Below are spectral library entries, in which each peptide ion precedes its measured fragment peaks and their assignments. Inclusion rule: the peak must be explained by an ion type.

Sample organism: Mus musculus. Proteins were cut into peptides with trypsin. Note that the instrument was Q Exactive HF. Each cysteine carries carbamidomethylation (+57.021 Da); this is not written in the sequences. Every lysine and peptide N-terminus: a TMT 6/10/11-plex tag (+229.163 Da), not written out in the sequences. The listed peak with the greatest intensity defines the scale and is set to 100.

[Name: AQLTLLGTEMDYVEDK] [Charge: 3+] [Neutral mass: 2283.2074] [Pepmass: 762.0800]
|| Peak m/z || Abund || ion ||
|| 102.056 || 13 || imm. E ||
|| 136.076 || 52 || imm. Y ||
|| 230.170 || 71 || cleaved tag ||
|| 231.098 || 10 || internal-TE ||
|| 301.207 || 10 || b1 ||
|| 376.276 || 100 || y1 ||
|| 429.266 || 29 || b2 ||
|| 491.303 || 33 || y2 ||
|| 542.351 || 27 || b3 ||
|| 602.337 || 8 || y3-H2O ||
|| 620.346 || 59 || y3 ||
|| 625.388 || 32 || b4-H2O ||
|| 643.399 || 75 || b4 ||
|| 719.415 || 30 || y4 ||
|| 728.488 || 9 || a5 ||
|| 738.473 || 18 || b5-H2O ||
|| 756.483 || 79 || b5 ||
|| 869.568 || 33 || b6 ||
|| 882.478 || 12 || y5 ||
|| 926.589 || 17 || b7 ||
|| 997.505 || 9 || y6 ||
Match confidence: 99%

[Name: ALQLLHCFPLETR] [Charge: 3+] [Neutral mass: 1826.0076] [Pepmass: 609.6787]
|| Peak m/z || Abund || ion ||
|| 101.072 || 20 || imm. Q ||
|| 110.072 || 100 || imm. H ||
|| 120.081 || 21 || imm. F ||
|| 158.093 || 11 || y1-NH3 ||
|| 175.119 || 34 || y1 ||
|| 183.150 || 11 || internal-PL-CO ||
|| 211.145 || 10 || internal-PL ||
|| 230.171 || 55 || cleaved tag ||
|| 276.167 || 27 || y2 ||
|| 301.208 || 24 || b1 ||
|| 414.292 || 28 || b2 ||
|| 514.357 || 10 || a3 ||
|| 542.351 || 81 || b3 ||
|| 615.347 || 24 || y5 ||
|| 627.441 || 11 || a4 ||
|| 655.435 || 54 || b4 ||
|| 768.520 || 28 || b5 ||
|| 922.447 || 22 || y7 ||
Match confidence: 99%

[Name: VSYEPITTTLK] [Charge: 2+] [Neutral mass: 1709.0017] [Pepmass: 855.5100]
|| Peak m/z || Abund || ion ||
|| 136.076 || 5 || imm. Y ||
|| 183.149 || 8 || internal-PI-CO ||
|| 211.144 || 4 || internal-PI ||
|| 230.170 || 100 || cleaved tag ||
|| 294.181 || 4 || internal-PIT-H2O ||
|| 301.244 || 21 || a1 ||
|| 312.192 || 4 || internal-PIT ||
|| 329.239 || 22 || b1 ||
|| 376.276 || 40 || y1 ||
|| 388.276 || 4 || a2 ||
|| 416.271 || 23 || b2 ||
|| 489.360 || 12 || y2 ||
|| 551.340 || 12 || a3 ||
|| 561.325 || 5 || b3-H2O ||
|| 579.335 || 14 || b3 ||
|| 590.408 || 10 || y3 ||
|| 680.383 || 15 || a4 ||
|| 691.457 || 9 || y4 ||
|| 708.378 || 31 || b4 ||
|| 792.505 || 14 || y5 ||
|| 805.431 || 7 || b5 ||
|| 918.518 || 5 || b6 ||
|| 1002.642 || 16 || y7 ||
Match confidence: 99%

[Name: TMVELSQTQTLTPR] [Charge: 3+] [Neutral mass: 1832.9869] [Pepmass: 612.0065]
|| Peak m/z || Abund || ion ||
|| 101.071 || 16 || imm. Q ||
|| 102.056 || 18 || imm. E ||
|| 175.119 || 28 || y1 ||
|| 212.103 || 9 || internal-QT-H2O ||
|| 216.098 || 9 || internal-SQ ||
|| 230.114 || 9 || internal-QT ||
|| 230.170 || 52 || cleaved tag ||
|| 255.145 || 18 || y2-NH3 ||
|| 272.172 || 23 || y2 ||
|| 331.218 || 14 || b1 ||
|| 373.220 || 14 || y3 ||
|| 462.259 || 40 || b2 ||
|| 486.304 || 10 || y4 ||
|| 533.332 || 9 || a3 ||
|| 561.327 || 47 || b3 ||
|| 587.352 || 23 || y5 ||
|| 662.375 || 15 || a4 ||
|| 690.370 || 100 || b4 ||
|| 715.411 || 14 || y6 ||
|| 803.455 || 20 || b5 ||
|| 816.458 || 19 || y7 ||
|| 872.479 || 9 || b6-H2O ||
|| 890.485 || 9 || b6 ||
Match confidence: 99%